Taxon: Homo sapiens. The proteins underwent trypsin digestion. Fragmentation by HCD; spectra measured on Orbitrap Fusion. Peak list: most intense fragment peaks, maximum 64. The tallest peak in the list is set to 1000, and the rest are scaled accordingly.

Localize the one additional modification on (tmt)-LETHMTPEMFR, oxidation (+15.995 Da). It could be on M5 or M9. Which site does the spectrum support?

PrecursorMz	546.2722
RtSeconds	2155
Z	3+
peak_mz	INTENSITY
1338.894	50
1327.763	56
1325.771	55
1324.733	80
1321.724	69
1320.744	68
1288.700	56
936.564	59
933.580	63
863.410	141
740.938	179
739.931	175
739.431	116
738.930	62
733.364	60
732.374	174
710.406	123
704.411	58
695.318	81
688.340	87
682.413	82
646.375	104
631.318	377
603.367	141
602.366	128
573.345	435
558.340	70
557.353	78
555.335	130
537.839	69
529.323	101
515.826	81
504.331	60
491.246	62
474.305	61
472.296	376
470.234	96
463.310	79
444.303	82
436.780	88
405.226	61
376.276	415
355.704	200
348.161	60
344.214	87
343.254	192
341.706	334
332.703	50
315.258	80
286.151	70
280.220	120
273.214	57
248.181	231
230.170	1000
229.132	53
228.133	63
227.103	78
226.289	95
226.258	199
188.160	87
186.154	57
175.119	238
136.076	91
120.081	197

The observation of y5++ at 348.161 and y5 at 695.318 is consistent with M9 and inconsistent with M5. Site: M9. Peptide: (tmt)-LETHMTPEM(ox)FR.

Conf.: confident
Peak labels: 175.12 [y1 +R], 695.32 [y5], 348.16 [y5++], 343.25 [b1 +(tmt)-L], 472.30 [b2 +E], 573.35 [b3 +T], 710.41 [b4 +H], 355.70 [b4++], 405.23 [y3-CH4SO], 631.32 [y5-CH4SO], 863.41 [y7-CH4SO], 555.34 [b3-H2O], 315.26 [a1], 444.30 [a2], 682.41 [a4], 120.08 [F immonium], 230.17 [whole tag]